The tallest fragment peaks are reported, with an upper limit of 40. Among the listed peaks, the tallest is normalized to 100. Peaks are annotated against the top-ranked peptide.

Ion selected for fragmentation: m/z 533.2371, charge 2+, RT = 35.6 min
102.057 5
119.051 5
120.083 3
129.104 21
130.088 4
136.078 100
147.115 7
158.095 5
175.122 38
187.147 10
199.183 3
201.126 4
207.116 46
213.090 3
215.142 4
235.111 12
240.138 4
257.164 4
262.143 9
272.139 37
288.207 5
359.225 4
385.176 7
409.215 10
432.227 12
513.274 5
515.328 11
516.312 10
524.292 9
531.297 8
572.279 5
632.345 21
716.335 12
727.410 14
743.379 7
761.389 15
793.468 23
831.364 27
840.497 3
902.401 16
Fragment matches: 120.083 immonium F; 129.104 y1-H2O; 130.088 y1-NH3; 136.078 immonium Y; 147.115 y1; 207.116 a2; 235.111 b2; 262.143 y2; 409.215 y3; 572.279 y4; 716.335 y6; 831.364 y7; 902.401 y8
Possible sequences:
1) YADGSYFDK 99%
PTMs: none; Molecular formula: C49H64N10O17; Precursor mass error: +13.6 ppm; Explained intensity: 50%; Precursor neutral mass: 1064.460 Da; Stretches of unproven order: G4-S5

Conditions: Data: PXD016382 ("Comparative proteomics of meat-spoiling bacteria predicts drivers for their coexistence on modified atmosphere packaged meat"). Sample conditions: material: bacterial cells; medium: meat simulation medium; time: exponential growth phase. The protease used was trypsin. The instrument in this experiment was Q Exactive HF-X; ions were fragmented by HCD.